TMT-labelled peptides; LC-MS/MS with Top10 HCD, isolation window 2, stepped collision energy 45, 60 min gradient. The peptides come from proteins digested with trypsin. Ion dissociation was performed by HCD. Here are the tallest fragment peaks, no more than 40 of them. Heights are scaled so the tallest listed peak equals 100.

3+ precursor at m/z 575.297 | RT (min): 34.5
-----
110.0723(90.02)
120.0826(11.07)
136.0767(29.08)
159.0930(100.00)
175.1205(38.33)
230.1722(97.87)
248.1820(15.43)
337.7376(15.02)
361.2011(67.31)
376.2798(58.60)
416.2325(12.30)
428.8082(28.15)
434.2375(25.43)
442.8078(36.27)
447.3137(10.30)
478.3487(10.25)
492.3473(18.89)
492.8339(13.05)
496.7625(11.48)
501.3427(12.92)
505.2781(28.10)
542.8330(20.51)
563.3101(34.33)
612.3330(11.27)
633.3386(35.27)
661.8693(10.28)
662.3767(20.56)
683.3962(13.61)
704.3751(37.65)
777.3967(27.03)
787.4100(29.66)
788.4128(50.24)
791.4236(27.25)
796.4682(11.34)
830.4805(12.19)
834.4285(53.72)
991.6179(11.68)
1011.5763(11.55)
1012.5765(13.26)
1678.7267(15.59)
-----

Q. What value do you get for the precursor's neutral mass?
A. 1722.869 Da. Working: subtract the proton mass 1.00728 from the m/z, then multiply by 3.

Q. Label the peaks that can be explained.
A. y1 +R = 175.12 | y4 +GTT = 434.24 | y5 +A = 505.28 | y6 +Q = 633.34 | y7 +A = 704.38 | b2 +[+229.1629]-EG = 416.23 | b3 +F = 563.31 | b4 +V = 662.38 | b5 +D = 777.40 | b6 +G = 834.43 | imm F = 120.08 | imm W = 159.09 | cleaved tag = 230.17

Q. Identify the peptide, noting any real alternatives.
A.
1. [+229.1629]-EGFVDGWAQAGTTR | 0.99

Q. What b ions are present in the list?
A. b2, b3, b4, b5 and b6.

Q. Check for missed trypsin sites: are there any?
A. There are none.

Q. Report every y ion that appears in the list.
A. y1, y4, y5, y6 and y7.